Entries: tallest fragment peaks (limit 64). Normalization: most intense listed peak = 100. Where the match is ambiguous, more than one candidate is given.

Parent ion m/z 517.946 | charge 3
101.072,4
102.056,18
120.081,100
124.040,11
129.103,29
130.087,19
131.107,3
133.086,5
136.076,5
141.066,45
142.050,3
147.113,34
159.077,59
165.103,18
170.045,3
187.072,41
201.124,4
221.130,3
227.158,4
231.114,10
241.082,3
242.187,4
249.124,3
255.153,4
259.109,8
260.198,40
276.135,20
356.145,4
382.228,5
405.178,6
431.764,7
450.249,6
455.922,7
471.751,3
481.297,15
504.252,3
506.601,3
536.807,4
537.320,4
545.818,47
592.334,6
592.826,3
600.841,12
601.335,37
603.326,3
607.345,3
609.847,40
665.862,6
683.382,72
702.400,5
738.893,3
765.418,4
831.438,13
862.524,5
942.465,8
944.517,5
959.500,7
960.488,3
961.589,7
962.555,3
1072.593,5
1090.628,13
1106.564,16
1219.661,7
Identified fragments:
  101.072 imm Q
  102.056 imm E
  120.081 imm F
  129.103 y1-H2O+
  130.087 y1-NH3+
  147.113 y1+
  159.077 a2+
  187.072 b2+
  242.187 y2-H2O+
  260.198 y2+
  276.135 FQ internal
  382.228 y6++
  405.178 EFQ internal
  431.764 y7++
  455.922 y11+++
  481.297 y8++
  536.807 y9-H2O++
  545.818 y9++
  600.841 y10-H2O++
  601.335 y10-NH3++
  607.345 y5+
  609.847 y10++
  683.382 y11++
  738.893 y12-H2O++
  862.524 y7+
  961.589 y8+
  1090.628 y9+
Top hit: GEFQEVVRAFELK
P(correct): 99%
Theoretical neutral mass: 1550.8093 Da
From protein: Transducin beta-like protein 2 (TBL2, Q9Y4P3)
Taxon: Homo sapiens
Neutral mass: 1550.816 Da
Order not fixed by the main ion series: G1-E2, A9-E11

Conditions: The sample is from Homo sapiens. Recorded for this sample: material: colorectal tissue, microdissected cells (FFPE); clinical group: normal mucosa. Protease for the digest: trypsin. For these spectra the fragmentation method was HCD.